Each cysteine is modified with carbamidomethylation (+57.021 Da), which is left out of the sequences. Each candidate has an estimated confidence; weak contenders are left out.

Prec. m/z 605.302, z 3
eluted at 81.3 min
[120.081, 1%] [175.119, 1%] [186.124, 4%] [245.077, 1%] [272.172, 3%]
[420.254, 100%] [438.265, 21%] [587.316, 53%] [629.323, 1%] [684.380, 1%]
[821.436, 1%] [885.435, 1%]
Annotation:
y1: 175.119
a2: 186.124
y12^2+: 629.323
y7-CH4SO: 684.380
y8-CH4SO: 821.436
y8: 885.435
First choice: NVDEVTASLHNM[Oxidation]VAAAR (confidence 60%); else anything else (confidence 40%)
Measured neutral mass: 1812.884 Da

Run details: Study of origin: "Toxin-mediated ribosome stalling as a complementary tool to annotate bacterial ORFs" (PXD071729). The origin of the sample is Mycobacterium tuberculosis H37Rv. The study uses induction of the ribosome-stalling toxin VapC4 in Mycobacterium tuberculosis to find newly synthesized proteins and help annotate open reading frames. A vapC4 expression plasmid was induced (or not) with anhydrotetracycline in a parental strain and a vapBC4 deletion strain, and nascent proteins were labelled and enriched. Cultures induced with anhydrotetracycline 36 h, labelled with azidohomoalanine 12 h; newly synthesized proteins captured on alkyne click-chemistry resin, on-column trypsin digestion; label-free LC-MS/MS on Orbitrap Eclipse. Proteins were digested with trypsin. The instrument was Orbitrap Eclipse.